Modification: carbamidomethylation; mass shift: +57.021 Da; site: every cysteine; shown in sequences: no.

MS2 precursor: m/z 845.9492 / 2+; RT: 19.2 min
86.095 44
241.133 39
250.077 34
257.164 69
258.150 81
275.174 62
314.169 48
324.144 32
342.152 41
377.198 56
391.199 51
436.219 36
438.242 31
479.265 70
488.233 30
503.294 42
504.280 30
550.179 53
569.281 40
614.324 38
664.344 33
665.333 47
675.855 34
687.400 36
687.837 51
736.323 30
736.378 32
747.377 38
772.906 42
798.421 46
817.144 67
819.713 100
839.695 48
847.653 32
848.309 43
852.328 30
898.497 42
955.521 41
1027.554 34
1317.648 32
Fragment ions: y2 +QK (275.174) | y6 (687.400) | y8 +PN (898.497) | y9 +G (955.521) | b4 (479.265) | b5 +W (665.333) | b6 +A (736.378) | b12 (1317.648) | b14(2+) +VQ (772.906) | int. LAE (314.169) | imm(L/I) (86.095)
Best hit: VLEHWAGPNLAEVQK
Estimated confidence: near certain, 99%
Modifications: none | Chemical formula: C77H119N21O22 | Monoisotopic mass: 1689.8839 Da | Error: -0.0 ppm | Protein: Protein Flattop (CFAP126, A0A9L0T0M4) | Measured neutral mass: 1689.884 Da | Order not shown by the fragments: V1-H4, P8-N9, L10-E12

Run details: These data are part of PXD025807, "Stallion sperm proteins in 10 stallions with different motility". Material from Equus caballus was analysed. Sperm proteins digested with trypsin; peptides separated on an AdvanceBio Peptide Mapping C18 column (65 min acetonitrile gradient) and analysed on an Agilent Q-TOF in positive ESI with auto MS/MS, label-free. Experimental condition: material: spermatozoa; method: reversed-phase UHPLC, positive ESI, Q-TOF, auto MS/MS, label-free. enzyme=trypsin. Fragmentation by CID.